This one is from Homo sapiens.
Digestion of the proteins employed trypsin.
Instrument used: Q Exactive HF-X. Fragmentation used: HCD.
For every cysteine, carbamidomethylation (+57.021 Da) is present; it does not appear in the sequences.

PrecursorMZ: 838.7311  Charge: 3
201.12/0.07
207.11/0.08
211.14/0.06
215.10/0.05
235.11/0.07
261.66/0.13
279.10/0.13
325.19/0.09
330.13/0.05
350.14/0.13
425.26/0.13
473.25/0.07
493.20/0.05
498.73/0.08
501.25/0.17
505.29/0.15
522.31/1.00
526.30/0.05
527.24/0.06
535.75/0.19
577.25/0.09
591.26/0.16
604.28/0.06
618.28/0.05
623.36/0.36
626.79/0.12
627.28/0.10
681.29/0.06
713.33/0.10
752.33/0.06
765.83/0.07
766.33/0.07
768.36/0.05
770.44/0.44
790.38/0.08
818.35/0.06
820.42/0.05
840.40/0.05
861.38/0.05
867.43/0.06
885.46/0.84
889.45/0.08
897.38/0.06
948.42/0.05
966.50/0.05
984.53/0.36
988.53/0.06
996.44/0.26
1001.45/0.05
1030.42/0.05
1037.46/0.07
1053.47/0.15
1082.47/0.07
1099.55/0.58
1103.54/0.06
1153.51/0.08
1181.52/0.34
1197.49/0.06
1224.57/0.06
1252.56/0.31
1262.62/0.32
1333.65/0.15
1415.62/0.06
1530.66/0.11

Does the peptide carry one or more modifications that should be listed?
Yes, report a heavy SILAC label on R22.

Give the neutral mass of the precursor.
Subtract 1.00728 from the m/z and multiply the result by 3: 2513.171 Da.

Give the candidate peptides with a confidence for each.
VTYHPDGPEGQAYDVDFTPPFR[Label:13C(6)]
Conf.: firm

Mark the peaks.
425.26 y3+ | 522.31 y4+ | 261.66 y4++ | 623.36 y5+ | 885.46 y7+ | 984.53 y8+ | 1099.55 y9+ | 1262.62 y10+ | 1333.65 y11+ | 201.12 b2+ | 501.25 b4+ | 713.33 b6+ | 996.44 b9+ | 498.73 b9++ | 1053.47 b10+ | 527.24 b10++ | 1181.52 b11+ | 591.26 b11++ | 1252.56 b12+ | 626.79 b12++ | 1415.62 b13+ | 1530.66 b14+ | 765.83 b14++ | 505.29 y4-NH3+ | 473.25 a4+ | 1224.57 a12+ | 207.11 int AY-CO | 215.10 int DV | 235.11 int AY | 279.10 int YD | 330.13 int DVD | 350.14 int AYD | 493.20 int YDVD | 766.33 b14++ 13C

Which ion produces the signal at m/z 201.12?
The ion at m/z 201.12 is b2+, corresponding to the first 2 residues (VT), charge 1+.

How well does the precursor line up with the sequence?
Calc. m/z 838.7271, error +4.8 ppm.